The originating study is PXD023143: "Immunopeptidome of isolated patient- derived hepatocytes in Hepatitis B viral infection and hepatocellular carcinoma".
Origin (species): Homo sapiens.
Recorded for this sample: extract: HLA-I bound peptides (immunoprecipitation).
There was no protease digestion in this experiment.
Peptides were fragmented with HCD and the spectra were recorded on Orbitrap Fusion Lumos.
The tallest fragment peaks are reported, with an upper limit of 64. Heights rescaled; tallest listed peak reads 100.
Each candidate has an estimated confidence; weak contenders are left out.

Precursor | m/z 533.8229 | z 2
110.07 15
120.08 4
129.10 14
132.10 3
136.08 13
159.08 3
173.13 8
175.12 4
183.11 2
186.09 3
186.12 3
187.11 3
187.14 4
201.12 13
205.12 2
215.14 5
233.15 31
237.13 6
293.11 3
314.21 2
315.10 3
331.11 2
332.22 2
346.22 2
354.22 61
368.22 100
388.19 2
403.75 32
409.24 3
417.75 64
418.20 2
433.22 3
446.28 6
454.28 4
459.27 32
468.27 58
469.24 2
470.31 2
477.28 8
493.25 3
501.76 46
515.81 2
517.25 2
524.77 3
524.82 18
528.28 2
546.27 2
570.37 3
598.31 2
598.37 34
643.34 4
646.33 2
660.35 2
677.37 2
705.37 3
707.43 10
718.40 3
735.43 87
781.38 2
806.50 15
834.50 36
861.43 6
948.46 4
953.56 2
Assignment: VTRLQHVTI
Est. probability: 99%
Modifications: none | Chemical formula: C47H83N15O13 | Error: +1.7 ppm | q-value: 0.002 | Protein: E3 ubiquitin-protein ligase RNF213 (RNF213, Q63HN8) | Protein positions: 3455-3463 | Precursor neutral mass: 1065.631 Da
Assigned peaks: 110.07 = immonium H, 132.10 = y1, 173.13 = a2, 183.11 = b2-H2O, 201.12 = b2, 215.14 = y2-H2O, 233.15 = y2, 237.13 = int. HV, 314.21 = y3-H2O, 332.22 = y3, 368.22 = b6^2, 409.24 = b7-NH3^2, 417.75 = b7^2, 459.27 = b8-H2O^2, 468.27 = b8^2, 470.31 = b4, 524.82 = p-H2O^2, 570.37 = a5, 598.37 = b5, 707.43 = a6, 718.40 = b6-NH3, 735.43 = b6, 806.50 = a7, 834.50 = b7